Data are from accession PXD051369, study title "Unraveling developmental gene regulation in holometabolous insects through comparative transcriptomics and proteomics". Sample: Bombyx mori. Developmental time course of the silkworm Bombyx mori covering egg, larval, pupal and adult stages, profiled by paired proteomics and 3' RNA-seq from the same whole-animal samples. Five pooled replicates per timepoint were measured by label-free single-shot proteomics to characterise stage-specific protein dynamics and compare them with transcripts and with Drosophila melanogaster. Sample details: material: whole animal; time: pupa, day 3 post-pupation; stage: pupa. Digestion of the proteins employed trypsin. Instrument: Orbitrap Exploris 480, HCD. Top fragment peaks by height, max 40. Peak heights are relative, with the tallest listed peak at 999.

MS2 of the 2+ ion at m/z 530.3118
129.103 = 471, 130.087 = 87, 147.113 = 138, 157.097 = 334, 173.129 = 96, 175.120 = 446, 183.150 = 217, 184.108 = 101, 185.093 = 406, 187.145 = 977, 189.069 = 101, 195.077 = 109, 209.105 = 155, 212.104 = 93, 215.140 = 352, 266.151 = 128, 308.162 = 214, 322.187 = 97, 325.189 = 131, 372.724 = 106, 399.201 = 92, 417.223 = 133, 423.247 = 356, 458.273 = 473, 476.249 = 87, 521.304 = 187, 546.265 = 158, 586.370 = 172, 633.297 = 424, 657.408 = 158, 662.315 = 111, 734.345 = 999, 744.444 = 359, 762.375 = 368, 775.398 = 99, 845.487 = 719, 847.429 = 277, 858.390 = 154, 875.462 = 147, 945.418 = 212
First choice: TLTSAKPVSR [0.99]
Modifications: none
Monoisotopic mass: 1058.6084 Da
Bonds covered: 6 of 9
Observed mass: 1058.609 Da
What each peak is: y1 at 175.12, a2 at 187.15, b2 at 215.14, y7++ at 372.72, y8++ at 423.25, y4 at 458.27, precursor-H2O++ at 521.30, y5 at 586.37, y6 at 657.41, y7 at 744.44, y8 at 845.49